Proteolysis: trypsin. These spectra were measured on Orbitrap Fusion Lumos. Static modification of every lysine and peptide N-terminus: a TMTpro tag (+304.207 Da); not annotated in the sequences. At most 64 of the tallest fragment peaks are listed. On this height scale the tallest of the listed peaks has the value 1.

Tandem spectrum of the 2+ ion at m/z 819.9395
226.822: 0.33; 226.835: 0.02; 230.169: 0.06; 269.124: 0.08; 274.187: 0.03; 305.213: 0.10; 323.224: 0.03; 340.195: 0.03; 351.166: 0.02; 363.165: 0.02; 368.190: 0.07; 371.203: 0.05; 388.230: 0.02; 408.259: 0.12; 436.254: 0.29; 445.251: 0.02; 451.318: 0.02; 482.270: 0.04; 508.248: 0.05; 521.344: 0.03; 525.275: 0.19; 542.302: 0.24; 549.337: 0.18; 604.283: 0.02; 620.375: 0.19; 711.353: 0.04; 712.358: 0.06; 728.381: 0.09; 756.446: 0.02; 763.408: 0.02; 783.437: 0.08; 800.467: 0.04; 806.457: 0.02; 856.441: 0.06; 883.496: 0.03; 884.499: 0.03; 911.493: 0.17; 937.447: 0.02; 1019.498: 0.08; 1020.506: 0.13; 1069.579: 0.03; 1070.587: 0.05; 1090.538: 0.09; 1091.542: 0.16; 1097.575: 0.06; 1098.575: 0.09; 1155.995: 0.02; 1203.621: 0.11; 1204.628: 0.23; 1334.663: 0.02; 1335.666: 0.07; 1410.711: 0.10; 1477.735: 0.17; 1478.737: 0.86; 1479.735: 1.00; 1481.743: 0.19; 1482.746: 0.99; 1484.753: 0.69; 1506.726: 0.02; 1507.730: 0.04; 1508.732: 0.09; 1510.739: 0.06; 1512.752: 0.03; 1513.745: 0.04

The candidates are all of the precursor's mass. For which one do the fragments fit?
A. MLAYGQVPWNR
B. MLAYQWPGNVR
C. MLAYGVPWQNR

The peptide is MLAYQWPGNVR (B). Looking at matched b and y ions, we get 8 for A, 15 for B and 8 for C.

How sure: almost certain, 99%
Assignments: 274.187 = y2, 388.230 = y3, 445.251 = y4, 542.302 = y5, 728.381 = y6, 856.441 = y7, 1019.498 = y8, 1090.538 = y9, 1203.621 = y10, 436.254 = b1, 549.337 = b2, 620.375 = b3, 783.437 = b4, 911.493 = b5, 1097.575 = b6, 371.203 = y3-NH3, 525.275 = y5-NH3, 711.353 = y6-NH3, 408.259 = a1, 521.344 = a2, 883.496 = a5, 1069.579 = a6, 269.124 = int PGN, 363.165 = int AYQ, 368.190 = int PGNV, 305.213 = tag ion, 884.499 = a5 isotope